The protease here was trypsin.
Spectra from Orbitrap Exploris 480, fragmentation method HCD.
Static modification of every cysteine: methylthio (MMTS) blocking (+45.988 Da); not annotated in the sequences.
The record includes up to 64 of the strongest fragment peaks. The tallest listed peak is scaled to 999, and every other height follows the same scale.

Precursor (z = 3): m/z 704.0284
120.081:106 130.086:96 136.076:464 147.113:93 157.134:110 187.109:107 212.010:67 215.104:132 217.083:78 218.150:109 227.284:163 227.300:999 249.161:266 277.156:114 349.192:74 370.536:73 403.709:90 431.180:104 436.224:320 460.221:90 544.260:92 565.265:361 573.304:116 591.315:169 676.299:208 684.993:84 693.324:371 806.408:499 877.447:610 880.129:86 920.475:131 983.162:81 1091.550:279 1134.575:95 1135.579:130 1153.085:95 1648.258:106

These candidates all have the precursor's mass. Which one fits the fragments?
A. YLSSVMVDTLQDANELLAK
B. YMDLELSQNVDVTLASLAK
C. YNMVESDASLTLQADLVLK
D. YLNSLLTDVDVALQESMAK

Selected: D, YLNSLLTDVDVALQESMAK.

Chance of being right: 0.99
Annotated peaks: 147.113 y1 | 218.150 y2 | 349.192 y3 | 436.224 y4 | 565.265 y5 | 693.324 y6 | 806.408 y7 | 403.709 y7++ | 877.447 y8 | 1091.550 y10 | 277.156 b2 | 591.315 b5 | 920.475 b8 | 1134.575 b10 | 130.086 y1-NH3 | 676.299 y6-NH3 | 460.221 b4-H2O | 573.304 b5-H2O | 249.161 a2 | 187.109 DV-CO internal | 215.104 DV internal | 217.083 TD internal | 431.180 TDVD internal | 136.076 immonium Y | 1135.579 b10 M+1